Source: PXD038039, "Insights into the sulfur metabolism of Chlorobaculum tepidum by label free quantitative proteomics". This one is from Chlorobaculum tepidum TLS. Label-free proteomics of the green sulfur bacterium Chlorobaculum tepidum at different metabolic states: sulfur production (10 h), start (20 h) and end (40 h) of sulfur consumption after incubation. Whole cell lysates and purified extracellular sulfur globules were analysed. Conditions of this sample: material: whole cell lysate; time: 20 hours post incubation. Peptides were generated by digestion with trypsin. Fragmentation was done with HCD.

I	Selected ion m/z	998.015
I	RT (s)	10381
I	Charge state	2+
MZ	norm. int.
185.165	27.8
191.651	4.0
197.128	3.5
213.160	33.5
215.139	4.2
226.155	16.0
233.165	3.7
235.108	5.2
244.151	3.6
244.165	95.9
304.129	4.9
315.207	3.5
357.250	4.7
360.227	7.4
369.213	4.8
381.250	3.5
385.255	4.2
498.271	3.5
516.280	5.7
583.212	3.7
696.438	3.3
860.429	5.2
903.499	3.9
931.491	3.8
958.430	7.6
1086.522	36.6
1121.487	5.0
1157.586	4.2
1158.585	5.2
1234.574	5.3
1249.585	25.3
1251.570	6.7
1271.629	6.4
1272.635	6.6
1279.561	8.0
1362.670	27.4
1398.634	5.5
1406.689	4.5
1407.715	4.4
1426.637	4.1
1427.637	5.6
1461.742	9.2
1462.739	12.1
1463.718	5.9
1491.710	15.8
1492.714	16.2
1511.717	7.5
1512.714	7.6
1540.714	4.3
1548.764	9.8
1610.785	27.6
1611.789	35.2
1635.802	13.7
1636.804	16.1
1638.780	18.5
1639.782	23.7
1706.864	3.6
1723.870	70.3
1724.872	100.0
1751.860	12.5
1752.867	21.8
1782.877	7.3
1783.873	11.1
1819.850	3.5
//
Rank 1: VLFSSVLYPENYGFIPK plus a sodium ion in place of a proton (+21.982 Da), site not determined
Posterior probability: 0.90
From protein: inorganic diphosphatase (ppa, Q8KE67); Protein positions: 7-23; Measured neutral mass: 1994.015 Da
Fragment matches: a2 185.165; b2 213.160; y2-H2O 226.155; int. FS 235.108; y2 244.165; y3 357.250; b3 360.227; b5-H2O 516.280; int. PE(+21.98)NYG 583.212; y9 1086.522; b10 1157.586; b10 M+1 1158.585; y10 1249.585; b11 1271.629; b11 M+1 1272.635; y11 1362.670; y12 1461.742; y12 M+1 1462.739; a13 1463.718; b13 1491.710; b13 M+1 1492.714; y13 1548.764; a14 1610.785; a14 M+1 1611.789; y14 1635.802; y14 M+1 1636.804; b14 1638.780; b14 M+1 1639.782; a15 1723.870; a15 M+1 1724.872; b15 1751.860; b15 M+1 1752.867; y15 1782.877; y15 M+1 1783.873